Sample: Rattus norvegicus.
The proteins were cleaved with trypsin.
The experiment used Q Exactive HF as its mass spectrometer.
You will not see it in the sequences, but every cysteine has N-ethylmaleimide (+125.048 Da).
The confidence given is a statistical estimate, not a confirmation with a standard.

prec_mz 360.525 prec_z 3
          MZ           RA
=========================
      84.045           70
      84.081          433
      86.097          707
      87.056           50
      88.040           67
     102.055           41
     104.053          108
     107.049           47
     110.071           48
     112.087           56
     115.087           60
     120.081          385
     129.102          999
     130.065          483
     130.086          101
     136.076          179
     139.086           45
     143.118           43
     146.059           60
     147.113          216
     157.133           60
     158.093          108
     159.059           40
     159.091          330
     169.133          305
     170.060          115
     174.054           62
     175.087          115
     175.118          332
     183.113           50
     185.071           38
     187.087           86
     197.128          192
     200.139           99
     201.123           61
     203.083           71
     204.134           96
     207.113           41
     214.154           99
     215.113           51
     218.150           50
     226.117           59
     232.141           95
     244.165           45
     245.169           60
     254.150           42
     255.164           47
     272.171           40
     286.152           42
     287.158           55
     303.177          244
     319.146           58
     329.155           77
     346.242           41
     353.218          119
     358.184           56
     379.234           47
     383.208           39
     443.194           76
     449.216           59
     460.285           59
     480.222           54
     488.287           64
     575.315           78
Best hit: M(ox)MLDLNKAK (prob. 60%) or MM(ox)LDLNKAK (prob. 35%)
Taxon: Rattus norvegicus; Precursor neutral mass: 1078.553 Da
Ions assigned, taking the likeliest candidate: 84.081 [Imm-K-NH3]; 86.097 [Imm-L/I]; 87.056 [Imm-N]; 88.040 [Imm-D]; 104.053 [Imm-M]; 129.102 [y1-H2O]; 130.086 [y1-NH3]; 147.113 [y1]; 200.139 [y2-H2O]; 201.123 [y2-NH3]; 218.150 [y2]; 346.242 [y3]; 443.194 [b4-CH4SO]; 460.285 [y4]